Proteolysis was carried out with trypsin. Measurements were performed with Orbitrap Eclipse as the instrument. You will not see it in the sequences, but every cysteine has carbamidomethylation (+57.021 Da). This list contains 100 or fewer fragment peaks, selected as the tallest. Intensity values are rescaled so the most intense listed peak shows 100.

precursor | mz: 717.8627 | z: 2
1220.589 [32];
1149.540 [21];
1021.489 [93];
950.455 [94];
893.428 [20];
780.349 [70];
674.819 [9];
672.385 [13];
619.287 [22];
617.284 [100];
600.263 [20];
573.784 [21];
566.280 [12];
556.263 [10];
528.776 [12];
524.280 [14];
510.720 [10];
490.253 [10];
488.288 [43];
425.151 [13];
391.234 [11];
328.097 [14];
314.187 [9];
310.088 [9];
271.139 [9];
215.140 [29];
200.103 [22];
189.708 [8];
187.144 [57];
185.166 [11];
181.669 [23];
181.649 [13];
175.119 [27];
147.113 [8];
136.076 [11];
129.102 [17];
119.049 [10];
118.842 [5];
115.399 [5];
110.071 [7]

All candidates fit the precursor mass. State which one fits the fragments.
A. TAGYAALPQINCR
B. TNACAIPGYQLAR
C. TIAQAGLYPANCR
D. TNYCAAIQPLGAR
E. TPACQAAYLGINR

C
Matched b and y ions: 1 for A, 1 for B, 9 for C, 2 for D and 1 for E.

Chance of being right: 0.99
Annotated peaks: 617.284 [y5], 950.455 [y8], 1021.489 [y9], 780.349 [y6], 187.144 [a2], 1220.589 [y11], 215.140 [b2], 175.119 [y1], 200.103 [internal-AQ], 1149.540 [y10], 600.263 [y5-17], 893.428 [y7], 524.280 [b6-18], 136.076 [immonium Y], 271.139 [internal-AQA]